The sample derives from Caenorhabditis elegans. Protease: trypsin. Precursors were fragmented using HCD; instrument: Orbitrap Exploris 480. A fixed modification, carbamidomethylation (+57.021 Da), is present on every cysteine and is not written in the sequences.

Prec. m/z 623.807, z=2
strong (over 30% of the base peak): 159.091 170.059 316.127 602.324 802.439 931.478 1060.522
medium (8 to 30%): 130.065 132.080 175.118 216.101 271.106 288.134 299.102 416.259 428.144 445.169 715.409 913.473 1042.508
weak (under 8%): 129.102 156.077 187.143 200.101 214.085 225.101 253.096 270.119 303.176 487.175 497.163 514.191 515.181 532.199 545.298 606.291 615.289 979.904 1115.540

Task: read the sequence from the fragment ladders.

Given a precursor m/z of 623.807 and a charge of 2+, the neutral mass equals 1245.599 Da.

y series, reading in from the C-terminus, initial value water plus a proton (19.018):
y1 175.118: +156.100 = R
y2 303.176: +128.058 = Q
y3 416.259: +113.083 = L/I
y4 545.298: +129.039 = E
y5 602.324: +57.026 = G
y6 715.409: +113.085 = L/I
y7 802.439: +87.030 = S
y8 931.478: +129.039 = E
y9 1060.522: +129.044 = E
Step from the final y ion to the whole peptide (MH+): 186.08 = W

b series, reading in from the N-terminus, initial value a proton (1.007):
b2 316.127: +315.120 = possibly E + W (order not shown)
b3 445.169: +129.042 = E
b4 532.199: +87.030 = S

The spectrum is assigned to WEESIGEIQR, calculated mass 1245.599 Da. The steps do not tell L from I, so the letters chosen there are not shown by the ladders.

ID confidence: very high, 99%
Fragment matches: {"Imm-W": 159.091, "y1": 175.118, "a2": 288.134, "y2": 303.176, "b2": 316.127, "y3": 416.259, "b3": 445.169, "b4-18": 514.191, "b4": 532.199, "y4": 545.298, "y5": 602.324, "precursor-17(2+)": 615.289, "y6": 715.409, "y7": 802.439, "y8-18": 913.473, "y8": 931.478, "y9-18": 1042.508, "y9": 1060.522}